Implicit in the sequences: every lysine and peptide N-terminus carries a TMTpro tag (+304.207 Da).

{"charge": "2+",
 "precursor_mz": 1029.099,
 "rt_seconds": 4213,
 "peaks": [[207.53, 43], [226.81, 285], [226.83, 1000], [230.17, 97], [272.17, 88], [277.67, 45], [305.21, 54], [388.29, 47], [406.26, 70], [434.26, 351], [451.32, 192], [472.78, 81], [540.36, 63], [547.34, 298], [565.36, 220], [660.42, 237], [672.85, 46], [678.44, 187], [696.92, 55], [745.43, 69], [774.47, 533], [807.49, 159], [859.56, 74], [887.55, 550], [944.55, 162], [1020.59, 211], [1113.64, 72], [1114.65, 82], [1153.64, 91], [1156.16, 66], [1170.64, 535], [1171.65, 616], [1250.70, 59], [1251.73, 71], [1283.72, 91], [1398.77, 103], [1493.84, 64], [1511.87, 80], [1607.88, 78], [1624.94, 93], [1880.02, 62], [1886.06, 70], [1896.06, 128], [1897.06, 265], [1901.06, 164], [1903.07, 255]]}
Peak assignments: y1 +K at 451.32, y2 +N at 565.36, y3 +L at 678.44, y4 +E at 807.49, y5 +H at 944.55, y7 +PE at 1170.64, y8 +L at 1283.72, b1 +E at 434.26, b2 +I at 547.34, b3 +L at 660.42, b4 +N at 774.47, b5 +L at 887.55, b7 +PE at 1113.64, b8 +H at 1250.70, y10-NH3 at 1493.84, a1 at 406.26, a5 at 859.56, precursor-NH3²⁺ at 1020.59, tag ion at 305.21, b7 isotope at 1114.65, y7 isotope at 1171.65
Peptide call: EILNLPEHELNK, 99%
PTMs: only the fixed ones | Elemental formula: C80[13C]14H155N19[15N]4O27 | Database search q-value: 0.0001 | Stretches of unproven order: P6-E7

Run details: Proteins were digested with trypsin. These spectra were measured on Orbitrap Fusion Lumos.